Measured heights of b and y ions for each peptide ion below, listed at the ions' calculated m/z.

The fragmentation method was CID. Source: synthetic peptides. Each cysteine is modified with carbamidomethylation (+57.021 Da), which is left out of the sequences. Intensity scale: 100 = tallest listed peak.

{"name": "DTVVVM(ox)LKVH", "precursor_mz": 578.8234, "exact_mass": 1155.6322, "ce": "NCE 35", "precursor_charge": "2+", "Mz": [217.082,255.145,316.150,322.183,371.718,383.240,415.219,421.252,470.786,496.324,501.289,514.287,521.310,643.360,661.323,742.428,774.407,841.496,902.502,940.565,1001.570], "y": [8.0,12.0,28.0,5.0,9.0,19.0,30.0,33.0,59.0,28.0,4.0,20.0,32.0,51.0,8.0,100.0,14.0,63.0,6.0,10.0,66.0], "ion": ["b2","y2","b3","y5^2","y6^2","y3","b4","y7^2","y8^2","y4","b9^2","b5","y9^2","y5","b6","y6","b7","y7","b8","y8","b9"]}

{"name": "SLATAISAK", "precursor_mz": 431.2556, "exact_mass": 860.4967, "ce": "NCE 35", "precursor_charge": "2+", "Mz": [201.123,272.160,305.182,331.198,373.208,418.266,444.245,489.303,557.329,590.351,644.361,661.388], "y": [34.0,8.0,6.0,1.0,4.0,6.0,2.0,7.0,3.0,19.0,2.0,100.0], "ion": ["b2","b3","y3","y7^2","b4","y4","b5","y5","b6","y6","b7","y7"]}

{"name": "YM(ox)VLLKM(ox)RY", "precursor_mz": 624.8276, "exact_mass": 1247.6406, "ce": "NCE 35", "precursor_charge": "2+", "Mz": [311.106,410.174,469.778,485.218,523.258,534.291,543.296,613.313,726.397,839.481,938.549], "y": [60.0,60.0,40.0,60.0,40.0,60.0,100.0,80.0,100.0,80.0,80.0], "ion": ["b2","b3","y7^2","y3","b4","b8^2","y8^2","y4","y5","y6","y7"]}

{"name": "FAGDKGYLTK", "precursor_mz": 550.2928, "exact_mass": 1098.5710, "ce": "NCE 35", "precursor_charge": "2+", "Mz": [219.113,248.160,276.134,288.642,291.168,355.216,361.245,391.161,412.729,426.716,441.240,476.759,477.240,519.256,524.308,576.278,581.329,709.424,739.341,824.451,852.425,881.473,952.510,953.473], "y": [20.0,23.0,6.0,1.0,2.0,8.0,13.0,22.0,4.0,2.0,97.0,2.0,100.0,14.0,11.0,4.0,46.0,41.0,16.0,16.0,52.0,98.0,14.0,46.0], "ion": ["b2","y2","b3","b6^2","y5^2","y6^2","y3","b4","y7^2","b8^2","y8^2","y9^2","b9^2","b5","y4","b6","y5","y6","b7","y7","b8","y8","y9","b9"]}

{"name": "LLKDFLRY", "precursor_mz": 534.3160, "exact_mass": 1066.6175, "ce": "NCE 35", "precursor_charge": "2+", "Mz": [182.081,227.175,338.182,355.270,421.232,443.779,451.266,470.297,477.774,598.335,617.366,713.362,730.450,841.457,886.551,954.541], "y": [1.0,7.0,5.0,2.0,100.0,21.0,7.0,11.0,28.0,23.0,2.0,63.0,2.0,40.0,2.0,2.0], "ion": ["y1","b2","y2","b3","y6^2","b7^2","y3","b4","y7^2","y4","b5","y5","b6","y6","b7","y7"]}

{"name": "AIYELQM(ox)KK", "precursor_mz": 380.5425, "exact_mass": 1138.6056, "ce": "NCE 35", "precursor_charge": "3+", "Mz": [185.128,396.718,478.250,534.792], "y": [6.0,1.0,100.0,4.0], "ion": ["b2","y6^2","y7^2","y8^2"]}

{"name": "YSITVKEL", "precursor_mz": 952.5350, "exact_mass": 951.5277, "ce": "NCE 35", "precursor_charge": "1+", "Mz": [364.187,389.239,465.234,488.308,564.303,589.356,692.398,702.440,821.440], "y": [2.0,29.0,4.0,8.0,14.0,12.0,9.0,6.0,100.0], "ion": ["b3","y3","b4","y4","b5","y5","b6","y6","b7"]}

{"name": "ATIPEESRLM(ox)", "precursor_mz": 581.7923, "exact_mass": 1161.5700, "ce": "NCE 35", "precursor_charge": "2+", "Mz": [279.137,286.176,435.238,439.208,495.750,522.270,651.313,780.356,877.408,884.447,997.531], "y": [2.0,1.0,2.0,100.0,18.0,3.0,3.0,2.0,42.0,2.0,2.0], "ion": ["y2","b3","y3","y7^2","y8^2","y4","y5","y6","y7","b8","b9"]}

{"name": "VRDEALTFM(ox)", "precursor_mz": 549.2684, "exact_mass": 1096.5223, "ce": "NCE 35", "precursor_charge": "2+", "Mz": [166.053,256.177,313.122,371.204,414.169,466.745,499.734,500.246,527.253,571.283,598.291,684.367,727.333,785.415,842.360,932.484], "y": [15.0,2.0,49.0,2.0,66.0,5.0,2.0,14.0,15.0,16.0,4.0,100.0,1.0,62.0,3.0,63.0], "ion": ["y1","b2","y2","b3","y3","b8^2","y8^2","b4","y4","b5","y5","b6","y6","b7","y7","b8"]}